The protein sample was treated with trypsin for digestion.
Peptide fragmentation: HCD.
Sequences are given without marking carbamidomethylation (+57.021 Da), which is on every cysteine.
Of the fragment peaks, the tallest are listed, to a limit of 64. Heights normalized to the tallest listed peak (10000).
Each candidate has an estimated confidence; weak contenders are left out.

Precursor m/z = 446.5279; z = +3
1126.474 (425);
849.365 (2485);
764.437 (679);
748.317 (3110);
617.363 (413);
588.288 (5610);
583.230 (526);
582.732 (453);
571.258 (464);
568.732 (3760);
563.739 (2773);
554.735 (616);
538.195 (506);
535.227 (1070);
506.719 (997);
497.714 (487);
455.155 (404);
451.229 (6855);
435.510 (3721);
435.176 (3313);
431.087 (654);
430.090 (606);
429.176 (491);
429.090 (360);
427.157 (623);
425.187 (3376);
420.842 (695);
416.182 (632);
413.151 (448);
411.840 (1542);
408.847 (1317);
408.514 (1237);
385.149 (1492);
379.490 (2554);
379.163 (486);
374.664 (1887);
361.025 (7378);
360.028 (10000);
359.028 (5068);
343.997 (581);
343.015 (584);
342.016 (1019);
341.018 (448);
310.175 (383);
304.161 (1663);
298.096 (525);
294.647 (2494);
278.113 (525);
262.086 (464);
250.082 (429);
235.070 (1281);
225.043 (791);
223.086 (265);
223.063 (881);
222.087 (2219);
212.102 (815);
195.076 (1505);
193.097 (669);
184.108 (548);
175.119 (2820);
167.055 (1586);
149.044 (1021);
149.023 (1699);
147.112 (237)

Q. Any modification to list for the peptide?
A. Nope.

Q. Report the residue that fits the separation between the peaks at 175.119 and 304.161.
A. The residue mass of glutamate (E) is 129.043, which matches the gap of 129.042.

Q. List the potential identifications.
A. NPGGYTCHFER (high)

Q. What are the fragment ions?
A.
175.119 → y1
184.108 → a2
195.076 → b2-NH3
212.102 → b2
262.086 → internal TC
278.113 → internal GGY
294.647 → y4(2+)
298.096 → internal CH
304.161 → y2
374.664 → y5(2+)
379.163 → internal GGYT
408.514 → y10(3+)
408.847 → y10(3+) M+1
416.182 → y6-H2O(2+)
425.187 → y6(2+)
451.229 → y3
497.714 → y7-H2O(2+)
506.719 → y7(2+)
535.227 → y8(2+)
554.735 → y9-H2O(2+)
563.739 → y9(2+)
571.258 → y4-NH3
588.288 → y4
748.317 → y5
849.365 → y6
1126.474 → y9